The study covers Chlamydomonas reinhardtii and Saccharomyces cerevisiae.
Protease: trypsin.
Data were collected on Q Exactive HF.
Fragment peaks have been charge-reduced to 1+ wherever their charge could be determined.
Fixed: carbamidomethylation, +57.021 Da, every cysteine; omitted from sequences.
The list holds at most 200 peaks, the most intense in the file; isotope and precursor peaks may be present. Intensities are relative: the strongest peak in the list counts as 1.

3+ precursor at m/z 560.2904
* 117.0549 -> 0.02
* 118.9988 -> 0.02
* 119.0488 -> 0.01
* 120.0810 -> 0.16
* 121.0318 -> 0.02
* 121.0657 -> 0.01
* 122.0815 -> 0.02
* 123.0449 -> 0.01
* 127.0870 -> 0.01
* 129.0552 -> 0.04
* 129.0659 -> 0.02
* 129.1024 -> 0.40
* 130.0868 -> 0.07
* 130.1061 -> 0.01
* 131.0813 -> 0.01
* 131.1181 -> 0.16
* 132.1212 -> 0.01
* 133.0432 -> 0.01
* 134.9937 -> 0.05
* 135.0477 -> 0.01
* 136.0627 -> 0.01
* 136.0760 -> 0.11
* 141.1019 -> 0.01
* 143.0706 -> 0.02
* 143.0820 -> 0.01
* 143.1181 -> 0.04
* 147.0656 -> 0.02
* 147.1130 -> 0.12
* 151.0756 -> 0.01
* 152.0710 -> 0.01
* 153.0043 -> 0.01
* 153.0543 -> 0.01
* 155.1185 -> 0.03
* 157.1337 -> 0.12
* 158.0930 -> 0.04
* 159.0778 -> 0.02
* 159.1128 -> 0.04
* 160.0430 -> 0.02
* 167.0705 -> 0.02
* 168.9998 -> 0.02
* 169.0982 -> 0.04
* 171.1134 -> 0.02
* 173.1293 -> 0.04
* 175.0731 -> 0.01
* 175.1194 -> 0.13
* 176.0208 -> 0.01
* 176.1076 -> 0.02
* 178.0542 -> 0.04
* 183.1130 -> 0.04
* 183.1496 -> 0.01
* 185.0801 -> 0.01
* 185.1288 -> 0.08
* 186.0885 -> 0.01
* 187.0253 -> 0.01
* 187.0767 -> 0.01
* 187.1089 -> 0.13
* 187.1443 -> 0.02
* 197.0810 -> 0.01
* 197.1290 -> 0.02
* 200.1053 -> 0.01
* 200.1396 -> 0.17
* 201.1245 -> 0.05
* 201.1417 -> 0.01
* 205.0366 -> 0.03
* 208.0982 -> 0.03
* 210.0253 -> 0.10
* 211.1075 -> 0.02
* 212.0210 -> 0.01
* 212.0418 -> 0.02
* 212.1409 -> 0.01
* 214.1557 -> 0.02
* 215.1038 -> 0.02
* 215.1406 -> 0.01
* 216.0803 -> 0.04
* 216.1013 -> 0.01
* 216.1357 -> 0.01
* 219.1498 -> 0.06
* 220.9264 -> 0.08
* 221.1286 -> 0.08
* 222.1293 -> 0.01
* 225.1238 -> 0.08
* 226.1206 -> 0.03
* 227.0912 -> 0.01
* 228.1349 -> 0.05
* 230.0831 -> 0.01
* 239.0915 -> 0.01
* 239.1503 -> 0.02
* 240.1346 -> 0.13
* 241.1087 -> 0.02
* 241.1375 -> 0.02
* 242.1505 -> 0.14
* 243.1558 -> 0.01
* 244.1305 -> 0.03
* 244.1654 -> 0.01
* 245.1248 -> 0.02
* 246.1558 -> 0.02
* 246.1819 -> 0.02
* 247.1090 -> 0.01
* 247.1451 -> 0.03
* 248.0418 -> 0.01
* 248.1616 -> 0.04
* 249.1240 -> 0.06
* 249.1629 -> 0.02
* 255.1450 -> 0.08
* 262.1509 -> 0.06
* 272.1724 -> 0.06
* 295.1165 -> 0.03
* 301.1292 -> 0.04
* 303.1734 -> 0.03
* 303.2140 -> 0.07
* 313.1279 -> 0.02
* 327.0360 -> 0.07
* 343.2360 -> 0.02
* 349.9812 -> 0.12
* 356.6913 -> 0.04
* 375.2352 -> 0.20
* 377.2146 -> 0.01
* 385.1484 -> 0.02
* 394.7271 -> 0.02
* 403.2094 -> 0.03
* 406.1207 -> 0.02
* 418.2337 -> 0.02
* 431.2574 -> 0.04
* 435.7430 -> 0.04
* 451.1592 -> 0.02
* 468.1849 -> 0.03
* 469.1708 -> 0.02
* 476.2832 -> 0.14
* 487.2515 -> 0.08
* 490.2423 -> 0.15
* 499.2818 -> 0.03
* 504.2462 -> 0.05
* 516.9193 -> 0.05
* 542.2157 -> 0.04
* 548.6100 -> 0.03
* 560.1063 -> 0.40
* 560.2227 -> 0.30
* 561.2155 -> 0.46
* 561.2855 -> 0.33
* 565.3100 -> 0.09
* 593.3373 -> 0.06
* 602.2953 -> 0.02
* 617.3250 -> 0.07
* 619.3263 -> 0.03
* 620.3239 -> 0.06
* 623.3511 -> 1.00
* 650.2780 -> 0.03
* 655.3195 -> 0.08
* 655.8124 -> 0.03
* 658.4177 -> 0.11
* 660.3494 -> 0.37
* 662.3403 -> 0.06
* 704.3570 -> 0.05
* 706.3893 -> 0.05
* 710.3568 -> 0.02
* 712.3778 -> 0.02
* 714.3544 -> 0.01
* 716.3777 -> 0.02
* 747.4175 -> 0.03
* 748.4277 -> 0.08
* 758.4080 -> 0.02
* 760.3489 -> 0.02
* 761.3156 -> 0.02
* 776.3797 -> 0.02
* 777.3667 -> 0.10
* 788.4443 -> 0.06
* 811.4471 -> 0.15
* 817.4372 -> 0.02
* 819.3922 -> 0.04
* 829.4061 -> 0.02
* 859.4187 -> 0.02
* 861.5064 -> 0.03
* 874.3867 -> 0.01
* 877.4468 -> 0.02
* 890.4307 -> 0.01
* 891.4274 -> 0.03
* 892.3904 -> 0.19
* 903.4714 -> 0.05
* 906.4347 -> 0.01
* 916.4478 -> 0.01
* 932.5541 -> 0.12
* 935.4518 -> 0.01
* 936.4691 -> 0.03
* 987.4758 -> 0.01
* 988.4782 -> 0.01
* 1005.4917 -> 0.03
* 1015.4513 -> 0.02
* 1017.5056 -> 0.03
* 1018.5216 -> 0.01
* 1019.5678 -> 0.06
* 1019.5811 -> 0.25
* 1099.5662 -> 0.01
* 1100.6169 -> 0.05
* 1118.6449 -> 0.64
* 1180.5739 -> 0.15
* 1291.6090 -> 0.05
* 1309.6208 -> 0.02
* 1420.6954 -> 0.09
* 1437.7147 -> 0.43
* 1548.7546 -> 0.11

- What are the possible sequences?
  LQKEYNDKVASMPR 0.99

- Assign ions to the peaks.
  {"136.0760": "immonium Y", "158.0930": "y1-17", "175.1194": "y1", "214.1557": "a2", "225.1238": "b2-17", "242.1505": "b2", "243.1558": "b2 13C", "255.1450": "y2-17", "272.1724": "y2", "394.7271": "y7^2", "403.2094": "y3", "490.2423": "y4", "499.2818": "b4", "655.3195": "y11^2", "660.3494": "y6", "662.3403": "b5", "704.3570": "b12^2", "710.3568": "y12-18^2", "776.3797": "b6", "788.4443": "y7", "874.3867": "b7-17", "891.4274": "b7", "903.4714": "y8", "1017.5056": "y9", "1180.5739": "y10", "1291.6090": "y11-18", "1309.6208": "y11", "1420.6954": "y12-17", "1437.7147": "y12", "1548.7546": "y13-17"}

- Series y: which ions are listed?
  y1, y2, y3, y4, y6, y7, y8, y9, y10, y11 and y12.

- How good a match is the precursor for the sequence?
  The error is -0.9 ppm, given a calculated m/z of 560.2909.